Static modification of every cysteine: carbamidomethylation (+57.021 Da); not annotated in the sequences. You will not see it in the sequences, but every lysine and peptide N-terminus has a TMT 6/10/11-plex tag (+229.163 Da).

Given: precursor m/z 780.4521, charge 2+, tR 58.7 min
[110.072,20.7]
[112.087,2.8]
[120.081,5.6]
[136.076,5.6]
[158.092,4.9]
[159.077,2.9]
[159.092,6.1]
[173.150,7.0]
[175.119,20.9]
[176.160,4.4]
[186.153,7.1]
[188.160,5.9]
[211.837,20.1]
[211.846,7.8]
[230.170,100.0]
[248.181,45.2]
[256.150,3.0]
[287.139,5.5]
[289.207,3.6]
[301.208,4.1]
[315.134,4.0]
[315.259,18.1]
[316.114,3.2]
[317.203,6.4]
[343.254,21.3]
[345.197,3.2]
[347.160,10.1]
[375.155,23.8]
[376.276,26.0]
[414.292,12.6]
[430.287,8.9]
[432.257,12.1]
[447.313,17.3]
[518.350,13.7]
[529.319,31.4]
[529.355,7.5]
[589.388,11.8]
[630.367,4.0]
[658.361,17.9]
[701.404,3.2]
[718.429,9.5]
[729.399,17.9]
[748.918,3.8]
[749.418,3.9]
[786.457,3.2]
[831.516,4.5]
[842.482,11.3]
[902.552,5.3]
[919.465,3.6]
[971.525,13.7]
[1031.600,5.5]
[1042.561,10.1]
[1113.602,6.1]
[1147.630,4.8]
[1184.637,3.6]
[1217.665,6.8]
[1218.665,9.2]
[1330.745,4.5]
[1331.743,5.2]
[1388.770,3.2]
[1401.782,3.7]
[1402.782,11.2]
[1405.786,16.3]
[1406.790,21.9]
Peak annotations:
376.276  y1
447.313  y2
518.350  y3
589.388  y4
718.429  y5
831.516  y6
902.552  y7
1031.600  y8
1217.665  y10
343.254  b1
414.292  b2
529.319  b3
658.361  b4
729.399  b5
842.482  b6
971.525  b7
1042.561  b8
1113.602  b9
1184.637  b10
430.287  y2-NH3
701.404  y5-NH3
315.259  a1
630.367  a4
316.114  internal ADE
230.170  intact tag
1218.665  y10 iso1
Hits:
* IADEALEAAAK (confidence 99%)
Intensity explained: 54%; Cleavages seen: 10 of 10

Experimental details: This one is from Synechococcus elongatus PCC 7942 = FACHB-805. Conditions of this sample: strain: PCC 7942; method: TMT labelling, nanoLC-MS/MS Q Exactive HF-X, HCD DDA; mixed conditions: uninduced, 2 h induced, 4 h induced degron system (3 replicates each). The digesting enzyme was trypsin.